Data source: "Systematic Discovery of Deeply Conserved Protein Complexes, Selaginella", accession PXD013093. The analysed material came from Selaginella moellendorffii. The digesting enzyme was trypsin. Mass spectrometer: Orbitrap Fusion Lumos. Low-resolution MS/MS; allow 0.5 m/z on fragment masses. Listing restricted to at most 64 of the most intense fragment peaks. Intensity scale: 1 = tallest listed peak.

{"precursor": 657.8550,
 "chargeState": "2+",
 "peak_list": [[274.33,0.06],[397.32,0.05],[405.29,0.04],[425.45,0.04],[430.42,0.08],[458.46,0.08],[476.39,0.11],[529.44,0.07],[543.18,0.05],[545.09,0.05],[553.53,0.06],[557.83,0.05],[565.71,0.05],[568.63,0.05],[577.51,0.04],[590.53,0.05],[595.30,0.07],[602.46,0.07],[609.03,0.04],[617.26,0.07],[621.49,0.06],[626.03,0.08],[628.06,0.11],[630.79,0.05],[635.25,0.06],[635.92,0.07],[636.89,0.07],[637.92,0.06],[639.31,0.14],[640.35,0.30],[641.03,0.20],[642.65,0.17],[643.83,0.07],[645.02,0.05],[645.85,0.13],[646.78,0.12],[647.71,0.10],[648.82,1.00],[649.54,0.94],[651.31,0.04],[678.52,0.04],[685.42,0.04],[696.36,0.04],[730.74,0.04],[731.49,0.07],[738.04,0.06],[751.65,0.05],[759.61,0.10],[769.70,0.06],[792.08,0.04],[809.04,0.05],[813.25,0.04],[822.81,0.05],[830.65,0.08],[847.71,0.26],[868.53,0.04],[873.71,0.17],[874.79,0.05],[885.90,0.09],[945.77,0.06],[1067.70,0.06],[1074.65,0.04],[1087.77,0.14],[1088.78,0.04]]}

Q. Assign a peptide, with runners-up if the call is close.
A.
  QVDVNTEVGVVR 0.99

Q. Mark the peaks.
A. parent-H2O^2 648.82; b6-NH3 640.35; y8 873.71; y10 1087.77; y7 759.61; y4 430.42; y5 529.44; y2 274.33; y8 13C 874.79; y10 13C 1088.78; b8-NH3 868.53; b4-NH3 425.45

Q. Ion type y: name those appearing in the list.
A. y2, y4, y5, y7, y8 and y10.